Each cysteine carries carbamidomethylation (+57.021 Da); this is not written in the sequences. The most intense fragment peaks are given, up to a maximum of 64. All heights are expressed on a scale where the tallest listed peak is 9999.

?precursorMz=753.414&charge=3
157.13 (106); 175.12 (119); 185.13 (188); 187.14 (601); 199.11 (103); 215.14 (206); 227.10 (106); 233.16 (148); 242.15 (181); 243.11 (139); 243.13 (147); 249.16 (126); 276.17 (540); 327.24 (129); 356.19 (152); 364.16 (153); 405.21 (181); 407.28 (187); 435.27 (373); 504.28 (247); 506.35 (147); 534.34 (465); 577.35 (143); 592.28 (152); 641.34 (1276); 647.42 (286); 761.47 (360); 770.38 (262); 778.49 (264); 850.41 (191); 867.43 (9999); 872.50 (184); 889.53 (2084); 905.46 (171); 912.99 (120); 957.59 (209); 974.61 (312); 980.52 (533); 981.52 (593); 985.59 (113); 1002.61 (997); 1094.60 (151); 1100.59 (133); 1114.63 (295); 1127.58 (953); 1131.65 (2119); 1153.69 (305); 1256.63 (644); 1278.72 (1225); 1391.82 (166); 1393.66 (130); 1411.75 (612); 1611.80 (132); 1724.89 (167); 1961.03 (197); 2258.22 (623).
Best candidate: LALHVLNQLEFIPEHVETR (confidence 0.99)
Elemental formula: C103H164N28O29; Explained intensity: 89%; Backbone bonds with an ion: 17 of 18; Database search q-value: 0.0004; Protein match: C2 domain-containing protein (NEMVEDRAFT_v1g98802, A7RZG6); Position in protein: 1538-1556; Order not fixed by the main ion series: L1-A2
Interpreted peaks:
175.12	y1
276.17	y2
405.21	y3
504.28	y4
641.34	y5
770.38	y6
867.43	y7
980.52	y8
1127.58	y9
1256.63	y10
1611.80	y13
1724.89	y14
1961.03	y16
185.13	b2
435.27	b4
534.34	b5
647.42	b6
761.47	b7
889.53	b8
1002.61	b9
1131.65	b10
1278.72	b11
850.41	y7-NH3
872.50	b8-NH3
985.59	b9-NH3
1114.63	b10-NH3
157.13	a2
407.28	a4
506.35	a5
974.61	a9
2258.22	precursor
199.11	internal PE-CO
215.14	internal LE-CO
227.10	internal PE
242.15	internal QL
243.11	internal NQ
243.13	internal LE
356.19	internal LNQ
364.16	internal PEH
592.28	internal PEHVE
981.52	y8 13C

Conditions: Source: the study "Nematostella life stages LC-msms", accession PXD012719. Sample: Nematostella vectensis. Proteins were subjected to digestion with trypsin. Run on Q Exactive. The peak lists were processed by MaxQuant, which moves fragments of known charge to their 1+ m/z.